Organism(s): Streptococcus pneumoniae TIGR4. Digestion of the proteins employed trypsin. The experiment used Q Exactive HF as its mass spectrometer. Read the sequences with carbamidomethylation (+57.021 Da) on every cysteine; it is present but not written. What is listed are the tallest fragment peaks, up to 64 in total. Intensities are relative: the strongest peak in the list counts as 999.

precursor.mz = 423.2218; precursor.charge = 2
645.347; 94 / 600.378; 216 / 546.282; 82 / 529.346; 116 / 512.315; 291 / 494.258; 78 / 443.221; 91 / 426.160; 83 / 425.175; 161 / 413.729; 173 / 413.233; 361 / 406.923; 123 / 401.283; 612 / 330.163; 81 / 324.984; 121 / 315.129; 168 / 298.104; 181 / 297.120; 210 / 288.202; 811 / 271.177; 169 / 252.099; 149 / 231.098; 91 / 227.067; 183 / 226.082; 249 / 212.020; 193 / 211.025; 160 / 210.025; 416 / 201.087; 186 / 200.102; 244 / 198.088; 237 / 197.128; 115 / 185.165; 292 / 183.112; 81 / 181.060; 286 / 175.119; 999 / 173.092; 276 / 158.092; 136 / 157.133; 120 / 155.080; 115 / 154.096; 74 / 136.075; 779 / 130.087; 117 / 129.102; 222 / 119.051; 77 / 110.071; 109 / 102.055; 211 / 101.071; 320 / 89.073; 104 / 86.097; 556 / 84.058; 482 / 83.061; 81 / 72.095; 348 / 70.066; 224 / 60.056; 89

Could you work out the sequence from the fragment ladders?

The precursor sits at m/z 423.2218 with charge 2+, so the neutral mass is 844.429 Da.

y series, C-terminal residue first, counted from water plus a proton (19.018):
y1 175.119: +156.101 = R
y2 288.202: +113.083 = L/I
y4 546.282: +258.080 = a mass that would fit E + E
y5 645.347: +99.065 = V
The last y ion falls 200.09 short of MH+, which corresponds to perhaps A + E (order unknown)

Putting the steps together: {200.09}V{258.080}LR. This is not a full sequence. L is written for L/I.

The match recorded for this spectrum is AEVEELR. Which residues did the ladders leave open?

200.09 = AE (calculated 200.080)
258.080 = EE (calculated 258.085)
The whole peptide comes to 844.429 Da, against 844.429 measured.

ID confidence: good, 90%
Matched peaks: 86.097: immonium L/I, 102.055: immonium E, 158.092: y1-NH3, 173.092: a2, 175.119: y1, 201.087: b2, 271.177: y2-NH3, 288.202: y2, 546.282: y4, 645.347: y5
Looks chimeric with: QDAQILR/2 at m/z 422.24, with 315.129: b3, 401.283: y3, 529.346: y4, 600.378: y5